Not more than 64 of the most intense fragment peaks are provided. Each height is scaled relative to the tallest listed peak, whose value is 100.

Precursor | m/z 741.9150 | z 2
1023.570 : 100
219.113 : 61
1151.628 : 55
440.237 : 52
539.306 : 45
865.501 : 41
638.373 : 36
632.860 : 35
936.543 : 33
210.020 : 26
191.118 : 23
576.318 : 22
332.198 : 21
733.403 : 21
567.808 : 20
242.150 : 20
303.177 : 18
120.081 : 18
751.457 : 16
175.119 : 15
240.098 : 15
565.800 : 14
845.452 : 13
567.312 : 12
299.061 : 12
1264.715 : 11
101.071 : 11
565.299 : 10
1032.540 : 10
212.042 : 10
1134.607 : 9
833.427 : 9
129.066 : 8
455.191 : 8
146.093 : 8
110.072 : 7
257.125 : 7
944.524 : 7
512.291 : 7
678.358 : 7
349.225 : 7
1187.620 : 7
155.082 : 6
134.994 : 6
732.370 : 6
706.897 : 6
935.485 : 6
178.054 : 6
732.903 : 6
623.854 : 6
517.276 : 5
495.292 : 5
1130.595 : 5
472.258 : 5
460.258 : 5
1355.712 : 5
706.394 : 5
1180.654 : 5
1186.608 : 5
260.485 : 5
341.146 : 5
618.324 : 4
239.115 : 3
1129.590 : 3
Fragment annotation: 175.119 -> y1 +R; 303.177 -> y2 +Q; 440.237 -> y3 +H; 539.306 -> y4 +V; 638.373 -> y5 +V; 751.457 -> y6 +L; 865.501 -> y7 +N; 936.543 -> y8 +A; 1023.570 -> y9 +S; 512.291 -> y9++; 1151.628 -> y10 +Q; 576.318 -> y10++; 1264.715 -> y11 +I; 632.860 -> y11++; 706.394 -> y12++ +F; 219.113 -> b2 +AF; 332.198 -> b3 +I; 460.258 -> b4 +Q; 618.324 -> b6 +SA; 732.370 -> b7 +N; 845.452 -> b8 +L; 944.524 -> b9 +V; 1180.654 -> b11 +VH; 1134.607 -> y10-NH3; 567.312 -> y10-H2O++; 567.808 -> y10-NH3++; 623.854 -> y11-H2O++; 191.118 -> a2; 732.903 -> parent-H2O++; 733.403 -> parent-NH3++; 242.150 -> internal-IQ; 101.071 -> imm. Q; 110.072 -> imm. H; 120.081 -> imm. F; 706.897 -> y12++ isotope
Match: AFIQSANLVVHQR
Estimated probability: 99%
Matched intensity: 77%; From protein: Zinc finger protein 35 (ZNF35, P13682); Precursor neutral mass: 1481.815 Da; Residues the ladder does not order: none

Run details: Derived from Homo sapiens. Sample conditions: strain: U2OS; material: cells; method: Q Exactive HF. Proteolytic enzyme: trypsin. Fragmented using HCD.